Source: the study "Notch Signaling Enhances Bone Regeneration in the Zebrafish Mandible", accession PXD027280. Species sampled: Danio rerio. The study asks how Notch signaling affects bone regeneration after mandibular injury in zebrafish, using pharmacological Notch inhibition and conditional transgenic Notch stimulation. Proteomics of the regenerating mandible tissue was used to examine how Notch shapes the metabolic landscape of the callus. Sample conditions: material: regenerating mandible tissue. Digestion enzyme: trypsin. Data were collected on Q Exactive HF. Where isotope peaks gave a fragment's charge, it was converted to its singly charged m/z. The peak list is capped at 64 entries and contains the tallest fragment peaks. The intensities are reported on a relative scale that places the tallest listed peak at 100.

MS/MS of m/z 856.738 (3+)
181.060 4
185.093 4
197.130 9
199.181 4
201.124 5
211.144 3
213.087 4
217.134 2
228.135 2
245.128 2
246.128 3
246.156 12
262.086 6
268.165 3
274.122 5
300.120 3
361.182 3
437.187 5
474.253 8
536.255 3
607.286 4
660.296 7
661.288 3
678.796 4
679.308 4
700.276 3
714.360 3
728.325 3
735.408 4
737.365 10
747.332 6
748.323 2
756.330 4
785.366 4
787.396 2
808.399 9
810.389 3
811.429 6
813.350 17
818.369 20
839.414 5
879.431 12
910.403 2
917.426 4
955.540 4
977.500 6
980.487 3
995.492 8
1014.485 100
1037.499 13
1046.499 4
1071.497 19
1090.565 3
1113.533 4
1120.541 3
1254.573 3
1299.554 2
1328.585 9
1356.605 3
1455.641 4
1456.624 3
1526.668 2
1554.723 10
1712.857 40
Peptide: FNDEH[+57.0215]IPDSPFVVPVASPSDDAR (0.35) or [+57.0215]-FNDEHIPDSPFVVPVASPSDDAR (0.30) or FNDE[+57.0215]HIPDSPFVVPVASPSDDAR (0.05)
Precursor neutral mass: 2567.192 Da
Fragment matches under the best match:
185.093: internal-SP
197.130: internal-VP
211.144: internal-IP
213.087: internal-PD
217.134: internal-PF-CO
245.128: internal-PF
246.156: y2
268.165: internal-PVA
300.120: internal-PDS
361.182: y3
660.296: y6
678.796: b11²⁺
700.276: b5
728.325: b12²⁺
747.332: y7
813.350: b6
818.369: y8
910.403: b7
917.426: y9
1014.485: y10
1113.533: y11
1328.585: a11
1356.605: b11
1455.641: b12
1554.723: b13